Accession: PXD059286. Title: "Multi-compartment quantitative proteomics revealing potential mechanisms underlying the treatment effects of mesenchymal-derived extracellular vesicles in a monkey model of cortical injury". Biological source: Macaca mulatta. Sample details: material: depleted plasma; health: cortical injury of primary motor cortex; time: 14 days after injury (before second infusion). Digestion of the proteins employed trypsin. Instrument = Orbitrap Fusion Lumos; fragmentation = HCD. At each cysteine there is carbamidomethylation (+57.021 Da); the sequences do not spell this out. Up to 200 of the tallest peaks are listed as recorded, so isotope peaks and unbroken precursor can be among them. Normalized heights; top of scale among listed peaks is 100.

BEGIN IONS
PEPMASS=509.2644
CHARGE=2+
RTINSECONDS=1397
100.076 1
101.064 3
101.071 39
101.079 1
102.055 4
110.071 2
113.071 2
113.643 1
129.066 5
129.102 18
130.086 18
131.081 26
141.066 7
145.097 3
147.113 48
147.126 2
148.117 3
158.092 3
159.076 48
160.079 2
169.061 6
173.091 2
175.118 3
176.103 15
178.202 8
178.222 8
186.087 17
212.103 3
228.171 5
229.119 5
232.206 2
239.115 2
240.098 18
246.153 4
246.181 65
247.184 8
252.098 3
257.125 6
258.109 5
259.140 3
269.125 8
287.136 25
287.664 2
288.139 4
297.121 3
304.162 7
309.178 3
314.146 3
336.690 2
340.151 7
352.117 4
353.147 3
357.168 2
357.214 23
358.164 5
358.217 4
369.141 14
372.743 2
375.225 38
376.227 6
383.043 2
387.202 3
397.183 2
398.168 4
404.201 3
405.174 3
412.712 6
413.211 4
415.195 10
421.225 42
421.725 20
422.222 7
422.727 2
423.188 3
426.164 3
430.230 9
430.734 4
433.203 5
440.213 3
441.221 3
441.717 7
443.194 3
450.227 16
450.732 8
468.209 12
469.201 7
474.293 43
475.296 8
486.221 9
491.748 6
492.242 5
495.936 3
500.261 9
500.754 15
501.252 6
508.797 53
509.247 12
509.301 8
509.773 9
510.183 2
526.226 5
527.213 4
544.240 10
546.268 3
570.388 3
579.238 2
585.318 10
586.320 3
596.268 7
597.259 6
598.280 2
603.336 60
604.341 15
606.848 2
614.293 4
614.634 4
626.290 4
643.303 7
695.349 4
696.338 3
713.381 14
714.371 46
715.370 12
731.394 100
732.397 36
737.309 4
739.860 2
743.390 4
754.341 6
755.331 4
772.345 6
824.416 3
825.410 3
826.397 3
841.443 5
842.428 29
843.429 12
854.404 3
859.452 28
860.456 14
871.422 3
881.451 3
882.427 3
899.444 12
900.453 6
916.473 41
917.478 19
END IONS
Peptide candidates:
  TGQQEVEVK - secure
Modifications: none
Theoretical neutral mass: 1016.5138 Da
Mass error: +0.4 ppm
Intensity explained: 76%
Backbone bonds with an ion: 8 of 8
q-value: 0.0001
Order not fixed by the main ion series: none
Assigned peaks: Imm-Q (101.071), Imm-E (102.055), y1-18 (129.102), y1-17 (130.086), a2 (131.081), b2-18 (141.066), y1 (147.113), y1 M+1 (148.117), internal-GQ-28 (158.092), b2 (159.076), b2 M+1 (160.079), internal-GQ (186.087), y2-18 (228.171), internal-EV (229.119), internal-QE-18 (240.098), y2 (246.181), y2 M+1 (247.184), internal-QQ (257.125), internal-QE (258.109), a3 (259.140), b3-18 (269.125), b3 (287.136), b3 M+1 (288.139), internal-GQQ (314.146), internal-EVE-18 (340.151), y3-18 (357.214), internal-EVE (358.164), y3-18 M+1 (358.217), y3 (375.225), y3 M+1 (376.227), a4 (387.202), b4-18 (397.183), b4-17 (398.168), b4 (415.195), y7-18(2+) (421.225), y7-18(2+) M+1 (421.725), y7(2+) (430.230), y7(2+) M+1 (430.734), y8-17(2+) (450.227), y8-17(2+) M+1 (450.732), y4 (474.293), y4 M+1 (475.296), internal-QEVE (486.221), p-18(2+) (500.261), p-17(2+) (500.754), p-17(2+) M+1 (501.252), b5-18 (526.226), b5-17 (527.213), b5 (544.240), y5 (603.336), y5 M+1 (604.341), b6 (643.303), y6-18 (713.381), y6-17 (714.371), y6-17 M+1 (715.370), y6 (731.394), y6 M+1 (732.397), b7-18 (754.341), b7 (772.345), y7-18 (841.443), y7-17 (842.428), y7-17 M+1 (843.429), y7 (859.452), y7 M+1 (860.456), b8 (871.422), y8-17 (899.444), y8-17 M+1 (900.453), y8 (916.473), y8 M+1 (917.478)